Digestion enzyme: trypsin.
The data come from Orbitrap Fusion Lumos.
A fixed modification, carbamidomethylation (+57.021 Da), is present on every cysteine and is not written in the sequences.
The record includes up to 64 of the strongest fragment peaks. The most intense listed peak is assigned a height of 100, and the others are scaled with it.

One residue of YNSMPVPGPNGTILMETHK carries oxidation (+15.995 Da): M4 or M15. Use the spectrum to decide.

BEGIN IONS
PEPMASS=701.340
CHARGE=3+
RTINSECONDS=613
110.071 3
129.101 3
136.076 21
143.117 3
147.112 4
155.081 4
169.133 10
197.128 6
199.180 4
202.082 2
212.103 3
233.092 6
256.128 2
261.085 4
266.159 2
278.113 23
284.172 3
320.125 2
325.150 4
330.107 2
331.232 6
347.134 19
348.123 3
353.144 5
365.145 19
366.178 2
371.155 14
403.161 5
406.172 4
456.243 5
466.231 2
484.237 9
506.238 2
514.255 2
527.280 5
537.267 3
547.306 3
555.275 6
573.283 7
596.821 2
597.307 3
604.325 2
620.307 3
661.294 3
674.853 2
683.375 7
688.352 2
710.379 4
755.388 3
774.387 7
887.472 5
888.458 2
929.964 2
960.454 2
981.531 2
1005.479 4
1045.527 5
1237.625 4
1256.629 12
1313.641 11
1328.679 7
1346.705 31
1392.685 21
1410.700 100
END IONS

It is on M15, making the peptide YNSMPVPGPNGTILM(ox)ETHK. Supporting ion data: y11 at 1256.629, y12 at 1313.641 and y13 at 1410.700. Fit: M15, not M4.

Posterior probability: 0.99
Matched peaks:
| m/z | ion |
|---|---|
| 1410.700 | y13 |
| 1346.705 | y13-CH4SO |
| 278.113 | b2 |
| 1392.685 | y13-H2O |
| 136.076 | immonium Y |
| 347.134 | b3-H2O |
| 365.145 | b3 |
| 1256.629 | y11 |
| 1313.641 | y12 |
| 169.133 | int PV-CO |
| 774.387 | y6 |
| 197.128 | int PV |
| 887.472 | y7 |
| 1045.527 | y9 |
| 147.112 | y1 |
| 155.081 | int PG |
| 261.085 | b2-NH3 |
| 710.379 | y6-CH4SO |
| 348.123 | b3-NH3 |
| 620.307 | y11-NH3++ |
| 661.294 | y5 |
| 129.101 | y1-H2O |
| 110.071 | immonium H |
| 755.388 | y14++ |
| 212.103 | int PN |
| 284.172 | y2 |
| 981.531 | y9-CH4SO |
| 266.159 | y2-H2O |
| 366.178 | int PGPN |
| 202.082 | int NS |
| 514.255 | y4 |